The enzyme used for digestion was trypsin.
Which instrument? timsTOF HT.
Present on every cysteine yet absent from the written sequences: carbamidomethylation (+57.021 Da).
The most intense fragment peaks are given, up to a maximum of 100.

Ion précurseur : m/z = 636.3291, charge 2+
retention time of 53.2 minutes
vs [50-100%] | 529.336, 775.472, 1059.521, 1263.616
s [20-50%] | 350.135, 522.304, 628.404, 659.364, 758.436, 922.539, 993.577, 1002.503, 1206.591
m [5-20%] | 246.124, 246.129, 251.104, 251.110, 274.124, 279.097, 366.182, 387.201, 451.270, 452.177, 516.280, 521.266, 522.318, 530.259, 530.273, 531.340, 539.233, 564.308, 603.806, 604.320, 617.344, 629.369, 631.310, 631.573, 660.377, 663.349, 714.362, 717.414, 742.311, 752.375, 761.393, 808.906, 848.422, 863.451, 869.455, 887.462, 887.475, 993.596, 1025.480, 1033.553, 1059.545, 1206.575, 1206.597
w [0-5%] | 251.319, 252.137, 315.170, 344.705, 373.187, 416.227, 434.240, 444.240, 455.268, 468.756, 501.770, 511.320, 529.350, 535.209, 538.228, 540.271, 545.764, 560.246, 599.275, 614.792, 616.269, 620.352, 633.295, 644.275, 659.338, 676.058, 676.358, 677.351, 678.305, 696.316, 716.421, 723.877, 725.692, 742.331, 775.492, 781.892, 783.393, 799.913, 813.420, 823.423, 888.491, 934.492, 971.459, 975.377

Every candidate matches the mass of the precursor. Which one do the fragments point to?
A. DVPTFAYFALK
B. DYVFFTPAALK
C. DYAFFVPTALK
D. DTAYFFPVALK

Candidate C. Totals of matched b and y ions: 1 for A, 2 for B, 8 for C and 0 for D.

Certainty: fairly confident, 90%
Labelled peaks: 529.336 (y5), 628.404 (y6 +V), 775.472 (y7 +F), 922.539 (y8 +F), 993.577 (y9 +A), 279.097 (b2 +DY), 350.135 (b3 +A), 644.275 (b5 +FF), 511.320 (y5-H2O), 251.104 (a2), 366.182 (AFF internal)